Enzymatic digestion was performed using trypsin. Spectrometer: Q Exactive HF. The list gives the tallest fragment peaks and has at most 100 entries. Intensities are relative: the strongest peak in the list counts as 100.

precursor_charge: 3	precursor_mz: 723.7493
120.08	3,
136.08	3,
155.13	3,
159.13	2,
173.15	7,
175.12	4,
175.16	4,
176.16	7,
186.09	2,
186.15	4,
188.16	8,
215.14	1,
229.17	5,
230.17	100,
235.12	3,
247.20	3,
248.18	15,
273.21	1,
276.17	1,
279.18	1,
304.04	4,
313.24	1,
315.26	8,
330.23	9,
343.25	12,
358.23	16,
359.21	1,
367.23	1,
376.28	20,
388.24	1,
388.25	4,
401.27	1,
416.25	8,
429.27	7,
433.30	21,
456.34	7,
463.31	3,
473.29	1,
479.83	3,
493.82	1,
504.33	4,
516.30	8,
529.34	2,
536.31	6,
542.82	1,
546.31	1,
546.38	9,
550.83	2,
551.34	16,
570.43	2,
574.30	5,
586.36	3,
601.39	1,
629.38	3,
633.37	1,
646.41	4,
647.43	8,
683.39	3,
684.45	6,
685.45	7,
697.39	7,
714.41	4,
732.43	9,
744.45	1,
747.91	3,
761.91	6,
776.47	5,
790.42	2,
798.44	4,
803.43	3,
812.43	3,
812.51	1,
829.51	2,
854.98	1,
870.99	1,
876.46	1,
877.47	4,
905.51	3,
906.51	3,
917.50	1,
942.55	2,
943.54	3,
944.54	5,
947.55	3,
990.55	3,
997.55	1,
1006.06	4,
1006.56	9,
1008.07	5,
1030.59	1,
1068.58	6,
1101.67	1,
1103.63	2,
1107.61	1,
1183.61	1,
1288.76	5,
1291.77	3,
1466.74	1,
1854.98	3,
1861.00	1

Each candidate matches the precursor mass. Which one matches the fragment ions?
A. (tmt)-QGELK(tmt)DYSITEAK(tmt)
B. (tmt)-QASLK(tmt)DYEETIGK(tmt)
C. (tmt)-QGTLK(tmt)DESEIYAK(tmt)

Selected: B, (tmt)-QASLK(tmt)DYEETIGK(tmt).

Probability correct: 99%
Peaks accounted for: cleaved tag = 230.17 | y2+ = 433.30 | y1+ = 376.28 | b1+ = 358.23 | b6++ = 551.34 | y3+ = 546.38 | a1+ = 330.23 | y4+ = 647.43 | b3+ = 516.30 | b2+ = 429.27 | b8++ = 697.39 | b9++ = 761.91 | y7+ = 1068.58 | y5+ = 776.47 | y12++ = 906.51 | b10-H2O++ = 803.43 | b4+ = 629.38 | y6+ = 905.51 | b10++ = 812.43 | imm(Y) = 136.08 | a4+ = 601.39 | b5++ = 493.82 | a2+ = 401.27 | b6+ = 1101.67 | y11++ = 870.99 | y8+ = 1183.61 | b6-NH3++ = 542.82